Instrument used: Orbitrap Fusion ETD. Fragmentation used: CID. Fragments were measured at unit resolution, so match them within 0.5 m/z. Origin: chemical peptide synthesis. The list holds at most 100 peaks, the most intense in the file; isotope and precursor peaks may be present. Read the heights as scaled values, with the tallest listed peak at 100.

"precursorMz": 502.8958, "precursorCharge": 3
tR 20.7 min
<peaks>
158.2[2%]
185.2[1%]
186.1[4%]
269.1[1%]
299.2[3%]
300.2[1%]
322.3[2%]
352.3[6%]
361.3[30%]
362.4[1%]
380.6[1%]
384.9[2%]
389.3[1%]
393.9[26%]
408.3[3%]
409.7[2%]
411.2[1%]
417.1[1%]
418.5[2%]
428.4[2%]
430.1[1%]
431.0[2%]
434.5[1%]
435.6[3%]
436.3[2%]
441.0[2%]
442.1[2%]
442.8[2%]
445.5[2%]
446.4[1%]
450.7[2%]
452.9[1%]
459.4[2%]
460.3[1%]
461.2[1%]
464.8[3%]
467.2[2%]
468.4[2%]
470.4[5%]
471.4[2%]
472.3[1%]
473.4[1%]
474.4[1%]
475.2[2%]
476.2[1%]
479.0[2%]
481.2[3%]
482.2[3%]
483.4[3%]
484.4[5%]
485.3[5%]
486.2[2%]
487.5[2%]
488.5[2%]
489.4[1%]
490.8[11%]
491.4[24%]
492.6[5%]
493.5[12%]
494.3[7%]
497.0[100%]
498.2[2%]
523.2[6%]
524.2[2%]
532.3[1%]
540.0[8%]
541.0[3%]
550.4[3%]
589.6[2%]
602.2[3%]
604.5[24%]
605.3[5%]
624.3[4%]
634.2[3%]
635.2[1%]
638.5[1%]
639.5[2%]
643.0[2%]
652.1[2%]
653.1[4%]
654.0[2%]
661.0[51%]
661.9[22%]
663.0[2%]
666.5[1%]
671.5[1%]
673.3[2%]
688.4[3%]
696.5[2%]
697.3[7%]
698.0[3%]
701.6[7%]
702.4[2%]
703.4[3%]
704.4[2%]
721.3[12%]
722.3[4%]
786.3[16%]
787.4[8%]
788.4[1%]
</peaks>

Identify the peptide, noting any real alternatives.
IASHDFDPTDSSSK, probability 0.99

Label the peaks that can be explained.
y4 at 408.3, y5 +D at 523.2, y6 +T at 624.3, y7 +P at 721.3, y7 2+ at 361.3, y13 2+ at 697.3, b7 at 786.3, b7 2+ at 393.9, parent-H2O 3+ at 497.0, y7 isotope at 722.3, b7 isotope at 787.4

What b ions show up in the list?
b7.